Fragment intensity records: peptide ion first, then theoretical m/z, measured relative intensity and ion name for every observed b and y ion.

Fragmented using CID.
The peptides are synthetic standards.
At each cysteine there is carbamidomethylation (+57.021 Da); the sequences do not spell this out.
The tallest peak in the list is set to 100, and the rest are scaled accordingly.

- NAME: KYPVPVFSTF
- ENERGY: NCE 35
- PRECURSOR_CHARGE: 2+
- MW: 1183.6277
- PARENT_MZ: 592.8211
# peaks
[1056.5400,1] = y9
[1019.5560,18] = b9
[918.5084,12] = b8
[893.4767,12] = y8
[831.4763,23] = b7
[796.4240,2] = y7
[697.3555,100] = y6
[684.4079,20] = b6
[600.3028,1] = y5
[585.3395,2] = b5
[510.2816,29] = b9²⁺
[501.2344,42] = y4
[488.2867,98] = b4
[416.2418,3] = b7²⁺
[389.2183,1] = b3
[354.1660,7] = y3
[342.7076,1] = b6²⁺
[293.1734,1] = b5²⁺
[292.1656,7] = b2
[267.1339,8] = y2
[166.0863,1] = y1

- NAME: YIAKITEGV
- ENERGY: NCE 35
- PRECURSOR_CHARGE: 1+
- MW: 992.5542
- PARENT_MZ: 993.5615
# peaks
[876.4825,23] = b8
[830.4982,1] = y8
[819.4611,100] = b7
[717.4141,19] = y7
[690.4185,23] = b6
[646.3770,14] = y6
[589.3708,49] = b5
[518.2820,1] = y5
[476.2867,17] = b4
[405.1980,1] = y4
[348.1918,4] = b3
[304.1503,1] = y3
[277.1547,1] = b2

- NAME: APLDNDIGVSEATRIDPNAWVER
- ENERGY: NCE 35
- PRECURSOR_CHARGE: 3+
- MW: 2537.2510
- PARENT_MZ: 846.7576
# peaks
[1764.8762,1] = b17
[1667.8235,1] = b16
[1439.7125,1] = b14
[1427.7390,1] = y12
[1356.7019,1] = y11
[1283.6113,1] = b13
[1255.6542,2] = y10
[1185.5879,50] = y21²⁺
[1182.5769,3] = b22²⁺
[1182.5637,3] = b12
[1129.0458,66] = y20²⁺
[1111.5266,7] = b11
[1099.5531,2] = y9
[1071.5323,45] = y19²⁺
[1068.5215,6] = b20²⁺
[1014.5109,29] = y18²⁺
[986.4690,9] = y8
[982.4840,4] = b10
[975.4818,3] = b19²⁺
[956.9974,40] = y17²⁺
[939.9633,3] = b18²⁺
[900.4554,100] = y16²⁺
[895.4520,12] = b9
[882.9418,1] = b17²⁺
[871.4421,72] = y7
[834.4154,35] = b16²⁺
[822.4105,55] = y14²⁺
[796.3835,6] = b8
[776.9019,7] = b15²⁺
[774.3893,6] = y6
[739.3621,11] = b7
[720.3599,5] = b14²⁺
[714.3731,17] = y12²⁺
[678.8546,5] = y11²⁺
[628.3307,3] = y10²⁺
[626.2780,10] = b6
[589.3093,4] = y4
[550.2802,3] = y9²⁺
[511.2511,5] = b5
[436.2247,1] = y7²⁺
[403.2299,1] = y3
[397.2082,7] = b4
[304.1616,1] = y2
[295.1583,1] = y4²⁺
[282.1812,2] = b3

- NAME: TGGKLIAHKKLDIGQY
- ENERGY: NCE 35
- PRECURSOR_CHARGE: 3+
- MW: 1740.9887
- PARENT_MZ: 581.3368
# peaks
[1432.8634,1] = b14
[1375.8420,1] = b13
[1285.7263,1] = y11
[1262.7579,1] = b12
[1172.6422,1] = y10
[1147.7310,1] = b11
[1101.6051,1] = y9
[1034.6470,1] = b10
[964.5462,6] = y8
[906.5519,3] = b9
[836.4512,9] = y7
[820.9778,5] = y15²⁺
[792.4670,15] = y14²⁺
[780.9647,100] = b15²⁺
[778.4570,11] = b8
[763.9563,4] = y13²⁺
[716.9354,33] = b14²⁺
[708.3563,7] = y6
[699.9088,7] = y12²⁺
[688.4246,50] = b13²⁺
[643.3668,4] = y11²⁺
[641.3981,14] = b7
[631.8826,36] = b12²⁺
[595.2722,2] = y5
[586.8248,1] = y10²⁺
[574.3691,2] = b11²⁺
[570.3610,36] = b6
[551.3062,8] = y9²⁺
[517.8271,6] = b10²⁺
[482.7767,9] = y8²⁺
[480.2453,7] = y4
[457.2769,5] = b5
[453.7796,23] = b9²⁺
[389.7321,11] = b8²⁺
[367.1612,4] = y3
[344.1928,3] = b4
[321.2027,1] = b7²⁺
[310.1397,4] = y2
[285.6841,1] = b6²⁺
[229.1421,1] = b5²⁺
[216.0979,1] = b3
[182.0812,9] = y1

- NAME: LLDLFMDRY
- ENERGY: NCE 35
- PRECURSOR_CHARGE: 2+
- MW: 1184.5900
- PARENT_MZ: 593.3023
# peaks
[1072.5132,4] = y8
[1004.5234,23] = b8
[959.4291,92] = y7
[848.4222,4] = b7
[844.4022,25] = y6
[733.3953,12] = b6
[731.3181,100] = y5
[602.3548,17] = b5
[584.2497,66] = y4
[536.7603,2] = y8²⁺
[502.7653,35] = b8²⁺
[480.2182,3] = y7²⁺
[455.2864,24] = b4
[453.2092,25] = y3
[422.7047,1] = y6²⁺
[366.1627,1] = y5²⁺
[342.2024,52] = b3
[338.1823,8] = y2
[227.1754,22] = b2
[182.0812,5] = y1

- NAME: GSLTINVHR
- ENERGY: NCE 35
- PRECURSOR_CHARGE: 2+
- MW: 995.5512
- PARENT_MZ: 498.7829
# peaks
[852.5050,4] = y7
[822.4468,23] = b8
[739.4210,66] = y6
[685.3879,5] = b7
[638.3733,73] = y5
[586.3195,2] = b6
[525.2892,100] = y4
[472.2766,16] = b5
[470.2722,11] = y8²⁺
[426.7561,67] = y7²⁺
[411.2463,24] = y3
[370.2141,42] = y6²⁺
[359.1925,18] = b4
[319.6903,3] = y5²⁺
[312.1779,31] = y2
[263.1483,1] = y4²⁺
[258.1448,4] = b3
[175.1190,14] = y1
[145.0608,1] = b2

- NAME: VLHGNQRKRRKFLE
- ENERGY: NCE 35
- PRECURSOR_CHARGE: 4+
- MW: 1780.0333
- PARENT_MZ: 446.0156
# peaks
[848.5101,1] = y6
[784.9477,1] = y12²⁺
[760.9553,1] = b12²⁺
[716.4182,1] = y11²⁺
[692.4090,1] = y5
[687.9075,1] = y10²⁺
[649.3416,1] = b6
[630.8860,1] = y9²⁺
[623.3736,1] = b10²⁺
[566.8568,1] = y8²⁺
[561.3289,25] = y13³⁺
[545.3340,1] = b13³⁺
[545.3231,1] = b9²⁺
[536.3079,1] = y4
[523.6342,100] = y12³⁺
[507.6393,1] = b12³⁺
[488.8062,1] = y7²⁺
[477.9479,13] = y11³⁺
[467.2725,1] = b8²⁺
[458.9407,1] = y10³⁺
[458.6165,1] = b11³⁺
[424.7587,1] = y6²⁺
[415.9182,1] = b10³⁺
[408.2129,1] = y3
[407.2401,1] = b4
[403.2250,1] = b7²⁺
[350.2187,1] = b3
[346.7081,1] = y5²⁺
[326.2065,1] = y7³⁺
[269.1524,1] = b7³⁺
[261.1452,1] = b5²⁺
[261.1445,1] = y2
[213.1598,2] = b2
[148.0604,1] = y1

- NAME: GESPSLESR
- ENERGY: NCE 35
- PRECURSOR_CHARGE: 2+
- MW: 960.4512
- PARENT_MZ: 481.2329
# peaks
[787.3469,1] = b8
[775.3945,50] = y7
[700.3148,8] = b7
[688.3624,66] = y6
[591.3097,7] = y5
[571.2722,6] = b6
[504.2776,4] = y4
[458.1881,2] = b5
[452.7222,1] = y8²⁺
[391.1936,12] = y3
[388.2009,100] = y7²⁺
[371.1561,1] = b4
[344.6848,45] = y6²⁺
[296.1585,1] = y5²⁺
[274.1034,25] = b3
[262.1510,13] = y2
[252.6425,1] = y4²⁺
[187.0713,23] = b2
[175.1190,1] = y1

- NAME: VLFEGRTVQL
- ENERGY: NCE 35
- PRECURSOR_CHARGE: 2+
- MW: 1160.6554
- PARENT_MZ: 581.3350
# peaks
[1062.5942,1] = y9
[1030.5680,4] = b9
[949.5101,49] = y8
[902.5094,55] = b8
[803.4410,10] = b7
[802.4418,19] = y7
[702.3933,5] = b6
[673.3992,27] = y6
[616.3777,3] = y5
[546.2922,1] = b5
[531.8007,6] = y9²⁺
[515.7877,100] = b9²⁺
[489.2708,11] = b4
[475.2587,61] = y8²⁺
[460.2766,6] = y4
[451.7584,7] = b8²⁺
[402.2242,1] = b7²⁺
[401.7245,1] = y7²⁺
[360.2282,7] = b3
[359.2289,2] = y3
[337.2032,1] = y6²⁺
[260.1605,15] = y2
[213.1598,14] = b2

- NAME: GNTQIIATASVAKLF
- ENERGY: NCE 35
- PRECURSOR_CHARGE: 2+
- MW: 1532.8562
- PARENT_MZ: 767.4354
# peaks
[1368.7845,9] = b14
[1362.7991,1] = y13
[1261.7515,3] = y12
[1255.7004,46] = b13
[1133.6929,11] = y11
[1127.6055,33] = b12
[1056.5684,11] = b11
[1020.6088,53] = y10
[957.5000,9] = b10
[907.5247,32] = y9
[870.4680,21] = b9
[836.4876,24] = y8
[799.4308,11] = b8
[735.4399,37] = y7
[698.3832,14] = b7
[684.8959,100] = b14²⁺
[664.4028,38] = y6
[631.3793,7] = y12²⁺
[628.3539,47] = b13²⁺
[627.3461,25] = b6
[577.3708,13] = y5
[567.3501,2] = y11²⁺
[514.2620,17] = b5
[478.3024,22] = y4
[454.2660,1] = y9²⁺
[407.2653,20] = y3
[401.1779,2] = b4
[368.2236,1] = y7²⁺
[279.1703,20] = y2
[273.1194,2] = b3